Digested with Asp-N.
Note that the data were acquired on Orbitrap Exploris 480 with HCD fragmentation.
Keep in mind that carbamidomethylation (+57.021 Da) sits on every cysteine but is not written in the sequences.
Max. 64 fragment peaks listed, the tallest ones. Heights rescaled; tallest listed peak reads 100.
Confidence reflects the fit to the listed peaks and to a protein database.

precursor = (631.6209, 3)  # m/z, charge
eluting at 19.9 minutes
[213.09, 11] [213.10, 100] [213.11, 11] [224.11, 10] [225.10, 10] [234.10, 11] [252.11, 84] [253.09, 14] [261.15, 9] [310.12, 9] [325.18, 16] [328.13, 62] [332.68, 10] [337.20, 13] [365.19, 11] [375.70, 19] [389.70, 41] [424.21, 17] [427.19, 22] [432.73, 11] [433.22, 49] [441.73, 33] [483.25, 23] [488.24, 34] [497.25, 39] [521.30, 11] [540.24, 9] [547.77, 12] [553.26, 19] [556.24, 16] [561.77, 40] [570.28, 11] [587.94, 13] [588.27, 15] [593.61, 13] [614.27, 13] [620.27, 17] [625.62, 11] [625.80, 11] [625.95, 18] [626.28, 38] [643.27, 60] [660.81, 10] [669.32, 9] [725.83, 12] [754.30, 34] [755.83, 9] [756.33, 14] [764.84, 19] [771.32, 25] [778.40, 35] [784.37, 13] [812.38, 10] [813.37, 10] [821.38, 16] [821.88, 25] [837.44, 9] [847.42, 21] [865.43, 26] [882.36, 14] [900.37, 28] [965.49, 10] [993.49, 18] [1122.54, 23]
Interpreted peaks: 213.10 y2+, 328.13 y3+, 427.19 y4+, 556.24 y5+, 643.27 y6+, 771.32 y7+, 900.37 y8+, 764.84 y13++, 821.38 y14++, 593.61 y15+++, 252.11 b3+, 365.19 b4+, 521.30 b5+, 261.15 b5++, 325.18 b6++, 778.40 b7+, 389.70 b7++, 865.43 b8+, 433.22 b8++, 993.49 b9+, 497.25 b9++, 1122.54 b10+, 561.77 b10++, 625.80 b11++, 669.32 b12++, 310.12 y3-H2O+, 754.30 y7-NH3+, 882.36 y8-H2O+, 755.83 y13-H2O++, 756.33 y13-NH3++, 812.38 y14-H2O++, 234.10 b3-H2O+, 847.42 b8-H2O+, 424.21 b8-H2O++, 488.24 b9-H2O++, 553.26 b10-NH3++, 660.81 b12-NH3++, 224.11 a3+, 337.20 a4+, 837.44 a8+, 965.49 a9+, 625.62 precursor-H2O+++, 625.95 precursor-NH3+++, 225.10 int DH-CO, 253.09 int DH, 626.28 precursor-NH3+++ 13C, 821.88 y14++ 13C
Proposed peptide: GGHIRQESQEQSEVDHG - very high
Modified residues: none | Elemental formula: C75H117N27O31 | Monoisotopic mass: 1891.8409 Da | Precursor error: -0.0 ppm | Explained intensity: 83% | Cleavages seen: 14 of 16 | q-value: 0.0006 | Precursor neutral mass: 1891.841 Da | Order not fixed by the main ion series: H16-G17